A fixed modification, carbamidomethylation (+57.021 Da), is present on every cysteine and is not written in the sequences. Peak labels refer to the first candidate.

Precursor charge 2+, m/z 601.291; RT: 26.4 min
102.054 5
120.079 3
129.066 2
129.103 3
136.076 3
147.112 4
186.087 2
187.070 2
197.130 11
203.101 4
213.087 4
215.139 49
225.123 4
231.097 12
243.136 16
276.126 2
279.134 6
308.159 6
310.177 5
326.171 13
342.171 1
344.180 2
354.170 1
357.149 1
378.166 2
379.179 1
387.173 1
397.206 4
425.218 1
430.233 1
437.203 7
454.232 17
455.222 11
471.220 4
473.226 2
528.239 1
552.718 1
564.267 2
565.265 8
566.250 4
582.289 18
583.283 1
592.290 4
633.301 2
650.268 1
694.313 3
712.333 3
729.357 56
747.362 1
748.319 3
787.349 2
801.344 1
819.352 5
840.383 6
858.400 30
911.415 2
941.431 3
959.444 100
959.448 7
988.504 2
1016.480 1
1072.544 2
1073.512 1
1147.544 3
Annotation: 102.054 (a1) | 120.079 (imm. F) | 129.103 (y1-H2O) | 136.076 (imm. Y) | 147.112 (y1) | 186.087 (int QG) | 213.087 (int TE-H2O) | 215.139 (a2) | 225.123 (b2-H2O) | 231.097 (int TE) | 243.136 (b2) | 310.177 (y2) | 326.171 (b3-H2O) | 344.180 (b3) | 378.166 (int TEF) | 397.206 (y3) | 437.203 (y4-NH3) | 454.232 (y4) | 455.222 (b4-H2O) | 471.220 (y8-H2O^2) | 473.226 (b4) | 564.267 (y5-H2O) | 565.265 (y5-NH3) | 582.289 (y5) | 592.290 (prec-H2O^2) | 712.333 (y6-NH3) | 729.357 (y6) | 787.349 (b7-H2O) | 840.383 (y7-H2O) | 858.400 (y7) | 941.431 (y8-H2O) | 959.448 (y8) | 1072.544 (y9)
Peptide matches:
  EITEFQGSYK 99%
Elemental formula: C54H80N12O19; Intensity explained: 63%; Bond coverage: 9 of 9; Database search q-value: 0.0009; Protein: Serpin-2 (A0A1Z5LA30); Protein's organism: Ornithodoros moubata; Precursor neutral mass: 1200.567 Da

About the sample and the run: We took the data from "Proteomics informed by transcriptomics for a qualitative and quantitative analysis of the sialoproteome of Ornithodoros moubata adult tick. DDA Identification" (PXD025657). Biological source: Ornithodoros moubata. Experimental condition: material: saliva; time: adult. Digest: trypsin. Instrument = TripleTOF 6600.